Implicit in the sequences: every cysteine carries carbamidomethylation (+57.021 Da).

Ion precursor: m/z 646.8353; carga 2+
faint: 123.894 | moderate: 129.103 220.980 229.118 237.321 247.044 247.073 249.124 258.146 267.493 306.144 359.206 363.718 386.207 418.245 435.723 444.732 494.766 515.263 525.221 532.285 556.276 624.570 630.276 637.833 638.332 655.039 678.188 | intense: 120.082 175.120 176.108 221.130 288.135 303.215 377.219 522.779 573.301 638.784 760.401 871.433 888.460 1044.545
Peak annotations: [(888.460, "y7"), (303.215, "y2"), (522.779, "y9++"), (1044.545, "y9"), (760.401, "y6"), (221.130, "a2"), (288.135, "b3-H2O"), (573.301, "y10++"), (175.120, "y1"), (120.082, "imm F"), (871.433, "y7-NH3"), (249.124, "b2"), (532.285, "y4"), (638.332, "precursor-H2O++ M+1"), (306.144, "b3"), (444.732, "y7++"), (515.263, "b5-H2O"), (637.833, "precursor-H2O++"), (435.723, "y7-H2O++"), (258.146, "int(TGV)"), (386.207, "int(TGVQ)"), (418.245, "y3"), (229.118, "int(DI)")]
Best match: FTGVQDINDKR (99%)
Chemical formula: C55H89N17O19; Protein: Tartrate-resistant acid phosphatase type 5 (ACP5, P13686); Residues: 75-85; Observed mass: 1291.656 Da

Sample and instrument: The material is from Homo sapiens. Frag. method: HCD.